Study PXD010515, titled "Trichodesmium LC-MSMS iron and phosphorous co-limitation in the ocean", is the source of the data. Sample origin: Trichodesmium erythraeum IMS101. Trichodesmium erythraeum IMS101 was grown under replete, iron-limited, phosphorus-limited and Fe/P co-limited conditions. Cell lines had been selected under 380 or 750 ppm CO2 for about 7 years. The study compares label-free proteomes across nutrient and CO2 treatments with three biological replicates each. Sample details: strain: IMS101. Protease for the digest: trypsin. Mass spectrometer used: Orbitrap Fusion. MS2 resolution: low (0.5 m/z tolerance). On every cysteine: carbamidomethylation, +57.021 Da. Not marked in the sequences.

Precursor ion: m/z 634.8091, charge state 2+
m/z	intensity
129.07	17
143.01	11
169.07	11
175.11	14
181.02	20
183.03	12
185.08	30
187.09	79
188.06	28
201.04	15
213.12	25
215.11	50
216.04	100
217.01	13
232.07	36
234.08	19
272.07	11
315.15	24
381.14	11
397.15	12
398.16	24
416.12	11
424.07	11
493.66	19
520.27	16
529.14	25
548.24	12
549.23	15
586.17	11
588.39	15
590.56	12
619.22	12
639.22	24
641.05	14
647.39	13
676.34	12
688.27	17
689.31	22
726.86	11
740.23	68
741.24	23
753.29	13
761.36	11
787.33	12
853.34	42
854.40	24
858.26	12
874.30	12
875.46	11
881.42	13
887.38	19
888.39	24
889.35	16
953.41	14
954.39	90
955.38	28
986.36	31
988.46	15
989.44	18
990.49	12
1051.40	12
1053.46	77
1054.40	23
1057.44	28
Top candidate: SQVTITYEDGR [high]
Chemical formula: C53H85N15O21
Monoisotopic mass: 1267.6044 Da
Precursor error: -0.6 ppm
Backbone bonds with an ion: 7 of 10
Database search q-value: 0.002
Protein's organism: Trichodesmium erythraeum
Annotation:
129.07	17	?
143.01	11	?
169.07	11	?
175.11	14	y1
181.02	20	?
183.03	12	?
185.08	30	?
187.09	79	?
188.06	28	?
201.04	15	?
213.12	25	?
215.11	50	?
216.04	100	b2
217.01	13	?
232.07	36	y2
234.08	19	?
272.07	11	?
315.15	24	b3
381.14	11	?
397.15	12	?
398.16	24	b4-18
416.12	11	b4
424.07	11	?
493.66	19	?
520.27	16	?
529.14	25	?
548.24	12	?
549.23	15	?
586.17	11	?
588.39	15	?
590.56	12	?
619.22	12	?
639.22	24	y5
641.05	14	?
647.39	13	?
676.34	12	?
688.27	17	?
689.31	22	?
726.86	11	?
740.23	68	y6
741.24	23	y6 iso1
753.29	13	?
761.36	11	?
787.33	12	?
853.34	42	y7
854.40	24	y7 iso1
858.26	12	?
874.30	12	?
875.46	11	?
881.42	13	?
887.38	19	?
888.39	24	?
889.35	16	?
953.41	14	?
954.39	90	y8
955.38	28	y8 iso1
986.36	31	?
988.46	15	?
989.44	18	?
990.49	12	?
1051.40	12	?
1053.46	77	y9
1054.40	23	y9 iso1
1057.44	28	?